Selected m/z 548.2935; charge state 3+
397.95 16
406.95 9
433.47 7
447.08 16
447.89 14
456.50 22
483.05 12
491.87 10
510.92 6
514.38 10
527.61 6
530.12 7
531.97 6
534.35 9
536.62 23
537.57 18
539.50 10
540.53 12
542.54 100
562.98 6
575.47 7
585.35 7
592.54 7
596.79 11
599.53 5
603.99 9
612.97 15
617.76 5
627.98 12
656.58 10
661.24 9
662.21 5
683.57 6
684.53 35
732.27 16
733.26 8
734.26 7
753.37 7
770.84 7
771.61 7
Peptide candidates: {"LHTGGAFELTVEGRR": "about even, 55%"}
Measured neutral mass: 1641.859 Da
Labelled peaks:
397.95 16 unassigned
406.95 9 unassigned
433.47 7 unassigned
447.08 16 unassigned
447.89 14 unassigned
456.50 22 unassigned
483.05 12 unassigned
491.87 10 unassigned
510.92 6 unassigned
514.38 10 b10++
527.61 6 unassigned
530.12 7 unassigned
531.97 6 unassigned
534.35 9 unassigned
536.62 23 unassigned
537.57 18 unassigned
539.50 10 unassigned
540.53 12 unassigned
542.54 100 precursor-H2O+++
562.98 6 unassigned
575.47 7 unassigned
585.35 7 unassigned
592.54 7 unassigned
596.79 11 unassigned
599.53 5 unassigned
603.99 9 unassigned
612.97 15 unassigned
617.76 5 y11++
627.98 12 unassigned
656.58 10 unassigned
661.24 9 unassigned
662.21 5 unassigned
683.57 6 unassigned
684.53 35 b7
732.27 16 unassigned
733.26 8 unassigned
734.26 7 unassigned
753.37 7 unassigned
770.84 7 unassigned
771.61 7 unassigned

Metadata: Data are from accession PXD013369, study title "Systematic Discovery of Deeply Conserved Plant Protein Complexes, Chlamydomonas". Source organism: Chlamydomonas reinhardtii. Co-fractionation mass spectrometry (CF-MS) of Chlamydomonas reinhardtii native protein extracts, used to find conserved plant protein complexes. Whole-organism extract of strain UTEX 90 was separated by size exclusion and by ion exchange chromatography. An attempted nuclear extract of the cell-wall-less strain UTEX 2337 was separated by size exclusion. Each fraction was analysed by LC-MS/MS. Conditions of this sample: run type: fraction series; strain: UTEX 2337 (cell wall-less); material: whole cells; extract: nuclear extract (CelLytic PN kit); method: size exclusion fractionation (BioSep-SEC-s4000), Orbitrap Fusion; fraction: 27. Peptides were generated by digestion with trypsin. Expect fragment mass errors of up to 0.5 m/z.